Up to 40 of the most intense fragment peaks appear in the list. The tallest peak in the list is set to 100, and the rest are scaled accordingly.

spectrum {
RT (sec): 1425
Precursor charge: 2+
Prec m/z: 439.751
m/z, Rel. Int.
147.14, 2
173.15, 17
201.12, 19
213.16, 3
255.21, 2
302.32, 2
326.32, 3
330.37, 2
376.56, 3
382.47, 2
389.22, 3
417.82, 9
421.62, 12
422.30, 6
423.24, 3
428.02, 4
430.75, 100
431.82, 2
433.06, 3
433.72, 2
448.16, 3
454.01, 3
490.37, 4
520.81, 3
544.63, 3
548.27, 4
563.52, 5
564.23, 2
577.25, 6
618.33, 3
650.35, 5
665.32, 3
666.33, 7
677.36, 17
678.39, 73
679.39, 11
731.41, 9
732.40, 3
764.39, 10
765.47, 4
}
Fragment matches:
173.15	a2
201.12	b2
302.32	b3
430.75	prec-H2O 2+
577.25	y5
678.39	y6
679.39	y6 13C
Potential peptides:
  TVTSTLTR 98%
Explained intensity: 61% | Backbone bonds with an ion: 2 of 7 | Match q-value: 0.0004 | Precursor neutral mass: 877.487 Da

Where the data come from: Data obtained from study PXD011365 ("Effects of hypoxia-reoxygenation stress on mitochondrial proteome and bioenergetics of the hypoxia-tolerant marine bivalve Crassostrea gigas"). In terms of species, the sample is from Magallana gigas. Sample conditions: material: gill mitochondria; extract: phosphoprotein-enriched mitochondrial proteins. Proteins were cut into peptides with trypsin. Precursors were fragmented using CID. Fragment m/z values are accurate only to about 0.5.